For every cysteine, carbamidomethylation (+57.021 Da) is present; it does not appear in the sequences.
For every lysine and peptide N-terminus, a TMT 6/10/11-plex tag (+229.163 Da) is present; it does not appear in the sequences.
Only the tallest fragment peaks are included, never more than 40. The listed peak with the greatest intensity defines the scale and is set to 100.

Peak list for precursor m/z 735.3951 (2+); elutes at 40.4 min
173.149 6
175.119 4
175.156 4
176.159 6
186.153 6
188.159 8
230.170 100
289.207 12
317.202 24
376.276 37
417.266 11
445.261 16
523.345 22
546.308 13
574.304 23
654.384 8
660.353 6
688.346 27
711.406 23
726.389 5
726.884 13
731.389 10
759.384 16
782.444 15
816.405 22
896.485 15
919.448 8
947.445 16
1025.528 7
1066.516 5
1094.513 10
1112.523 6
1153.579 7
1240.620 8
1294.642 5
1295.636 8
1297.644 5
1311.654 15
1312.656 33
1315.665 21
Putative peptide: SQENAGMFK 0.99
Modified residues: only the fixed ones
Formula: C58[13C]8H106N14[15N]2O19S
Calculated mass: 1468.7750 Da
Intensity explained: 78%
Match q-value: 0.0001
From protein: Protein O-mannosyl-transferase TMTC4 (Tmtc4, Q8BG19)
Position in protein: 257-265
Taxon: Mus musculus
Neutral mass: 1468.776 Da
Interpreted peaks:
230.170: intact tag
289.207: a1
317.202: b1
376.276: y1
417.266: a2
445.261: b2
523.345: y2
546.308: a3
574.304: b3
654.384: y3
660.353: a4
688.346: b4
711.406: y4
726.389: precursor-H2O++
726.884: precursor-NH3++
731.389: a5
759.384: b5
782.444: y5
816.405: b6
896.485: y6
919.448: a7
947.445: b7
1025.528: y7
1066.516: a8
1094.513: b8
1153.579: y8

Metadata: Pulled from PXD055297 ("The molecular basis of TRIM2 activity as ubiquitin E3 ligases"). Species in the dataset: Homo sapiens and Mus musculus. Sample conditions: method: TMT isobaric labelling, high pH reversed-phase fractionation, nanoLC-MS/MS DDA; fraction: fraction 11. The protein sample was treated with trypsin for digestion. MS/MS fragmentation: HCD.